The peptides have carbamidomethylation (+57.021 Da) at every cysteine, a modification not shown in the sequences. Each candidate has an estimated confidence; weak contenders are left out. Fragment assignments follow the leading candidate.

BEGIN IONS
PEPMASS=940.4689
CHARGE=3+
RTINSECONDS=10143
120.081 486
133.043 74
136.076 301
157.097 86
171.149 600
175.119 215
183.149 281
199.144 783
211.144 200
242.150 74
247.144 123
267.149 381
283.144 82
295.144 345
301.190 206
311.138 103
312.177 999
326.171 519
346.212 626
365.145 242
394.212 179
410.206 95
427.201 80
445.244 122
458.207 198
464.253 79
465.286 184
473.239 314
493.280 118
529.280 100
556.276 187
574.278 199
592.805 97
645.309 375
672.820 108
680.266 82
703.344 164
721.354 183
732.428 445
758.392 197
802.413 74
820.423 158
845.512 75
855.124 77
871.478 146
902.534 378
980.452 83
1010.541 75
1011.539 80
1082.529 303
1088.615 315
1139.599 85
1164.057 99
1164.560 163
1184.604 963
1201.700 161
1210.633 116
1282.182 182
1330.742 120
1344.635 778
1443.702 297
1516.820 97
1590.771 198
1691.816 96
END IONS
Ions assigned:
* 175.119 = y_1 +R
* 312.177 = y_2 +H
* 427.201 = y_3 +D
* 645.309 = y_5 +AF
* 758.392 = y_6 +L
* 871.478 = y_7 +I
* 1184.604 = y_10 +PSE
* 592.805 = y_10^2+
* 1344.635 = y_11 +C
* 672.820 = y_11^2+
* 1443.702 = y_12 +V
* 1590.771 = y_13 +F
* 1691.816 = y_14 +T
* 1082.529 = y_18^2+
* 1164.057 = y_19^2+ +Y
* 199.144 = b_2 +VV
* 346.212 = b_3 +F
* 493.280 = b_4 +F
* 171.149 = a_2
* 465.286 = a_4
* 183.149 = PL-CO internal
* 211.144 = PL internal
* 247.144 = VF internal
* 267.149 = FF-CO internal
* 283.144 = FY-CO internal
* 295.144 = FF internal
* 311.138 = FY internal
* 326.171 = PLD internal
* 394.212 = VFF internal
* 458.207 = FFY internal
* 473.239 = PLDF internal
* 721.354 = PLDFTF internal
* 120.081 = Imm-F
* 133.043 = Imm-C(cam)
* 136.076 = Imm-Y
* 1164.560 = y_19^2+ M+1
Proposed peptides:
* VVFFYPLDFTFVCPSEILAFDHR | 99%
Formula: C137H191N29O34S
Calculated monoisotopic mass: 2818.3829 Da
Error: +0.7 ppm
Intensity explained: 73%
Backbone bonds with an ion: 15 of 22
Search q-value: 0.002
Cleavage: one end was not made by the enzyme

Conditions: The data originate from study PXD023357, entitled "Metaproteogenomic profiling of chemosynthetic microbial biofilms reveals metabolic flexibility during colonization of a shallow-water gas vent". Experimental condition: organism: microbial mat metagenome (Epsilon- and Gammaproteobacteria); material: filamentous microbial biofilm; setting: shallow-water marine gas vent, about 3 m depth; extract: total protein, Laemmli buffer and urea, in-gel trypsin digest; method: label-free nanoLC-MS/MS, C18, Q Exactive HF, data-dependent acquisition. Enzyme: trypsin.